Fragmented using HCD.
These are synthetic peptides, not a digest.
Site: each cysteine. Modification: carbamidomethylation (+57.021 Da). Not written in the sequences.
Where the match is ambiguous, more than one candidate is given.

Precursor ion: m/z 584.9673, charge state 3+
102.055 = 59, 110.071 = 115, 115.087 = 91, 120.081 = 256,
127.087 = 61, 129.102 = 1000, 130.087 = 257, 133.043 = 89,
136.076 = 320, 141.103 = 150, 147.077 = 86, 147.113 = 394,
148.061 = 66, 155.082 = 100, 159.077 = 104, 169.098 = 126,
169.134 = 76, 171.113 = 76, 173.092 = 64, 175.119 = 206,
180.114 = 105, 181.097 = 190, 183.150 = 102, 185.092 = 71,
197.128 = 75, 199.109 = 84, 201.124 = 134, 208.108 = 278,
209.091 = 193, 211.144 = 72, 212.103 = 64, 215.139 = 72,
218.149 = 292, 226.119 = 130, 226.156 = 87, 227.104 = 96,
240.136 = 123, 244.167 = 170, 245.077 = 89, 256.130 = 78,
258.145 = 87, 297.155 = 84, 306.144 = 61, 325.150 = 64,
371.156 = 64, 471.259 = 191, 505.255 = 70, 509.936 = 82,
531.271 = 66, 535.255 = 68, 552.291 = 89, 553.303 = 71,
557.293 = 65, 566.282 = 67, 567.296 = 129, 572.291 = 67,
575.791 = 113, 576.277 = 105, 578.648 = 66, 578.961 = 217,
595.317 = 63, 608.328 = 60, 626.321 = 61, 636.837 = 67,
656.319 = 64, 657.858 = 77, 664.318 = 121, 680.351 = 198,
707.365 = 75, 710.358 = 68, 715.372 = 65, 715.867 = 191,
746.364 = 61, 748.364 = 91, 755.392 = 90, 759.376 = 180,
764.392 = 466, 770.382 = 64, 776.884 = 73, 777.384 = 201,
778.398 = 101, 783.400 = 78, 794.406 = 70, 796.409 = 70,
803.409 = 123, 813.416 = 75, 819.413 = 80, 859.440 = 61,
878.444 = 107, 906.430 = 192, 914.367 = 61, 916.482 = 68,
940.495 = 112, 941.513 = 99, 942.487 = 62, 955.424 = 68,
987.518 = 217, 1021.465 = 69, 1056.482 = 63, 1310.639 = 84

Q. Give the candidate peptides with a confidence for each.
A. QPPASDAVALGREQDAK
Conf.: very strong, 99%

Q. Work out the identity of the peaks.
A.
y(1) 147.113
y(2) 218.149
y(7) 803.409
y(8) 916.482
y(9) 987.518
y(12)^2 636.837
y(13)^2 680.351
y(14)^2 715.867
y(15)^2 764.392
b(2) 226.119
y(1)-H2O 129.102
y(1)-NH3 130.087
y(2)-NH3 201.124
y(14)-NH3^2 707.365
y(15)-H2O^2 755.392
b(2)-H2O 208.108
b(2)-NH3 209.091
b(3)-NH3 306.144
b(8)-H2O 748.364
b(9)-H2O 819.413
b(15)-H2O^2 759.376
parent-H2O^3 578.961
int. PAS 256.130
int. PASD 371.156
immonium E 102.055

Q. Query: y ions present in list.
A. y1, y2, y7, y8, y9, y12, y13, y14 and y15.